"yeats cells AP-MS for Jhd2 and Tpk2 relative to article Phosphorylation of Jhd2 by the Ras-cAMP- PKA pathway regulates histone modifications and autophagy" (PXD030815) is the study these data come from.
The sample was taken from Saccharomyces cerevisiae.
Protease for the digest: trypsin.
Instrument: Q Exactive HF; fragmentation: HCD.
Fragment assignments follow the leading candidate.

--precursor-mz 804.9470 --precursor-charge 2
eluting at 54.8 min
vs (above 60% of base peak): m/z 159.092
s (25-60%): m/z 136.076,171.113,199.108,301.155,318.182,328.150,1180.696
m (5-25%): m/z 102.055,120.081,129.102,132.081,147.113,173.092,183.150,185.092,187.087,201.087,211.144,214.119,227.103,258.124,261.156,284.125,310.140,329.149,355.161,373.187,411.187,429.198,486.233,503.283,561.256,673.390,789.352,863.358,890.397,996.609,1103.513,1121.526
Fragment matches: y1 +K 147.113 | y2 +N 261.156 | y4 +LE 503.283 | y6 +GI 673.390 | y9 +PLI 996.609 | y11 +PS 1180.696 | b2 +TP 199.108 | b3 +E 328.150 | b4 +T 429.198 | y1-H2O 129.102 | b3-H2O 310.140 | b4-H2O 411.187 | a2 171.113 | imm(E) 102.055
Match: TPETPSPLIGILENK
Conf.: 0.99
Alternative assignments: none
Explained intensity: 39%
Bond coverage: 8 of 14
Protein's organism: Saccharomyces cerevisiae
Specificity: one end was not made by the enzyme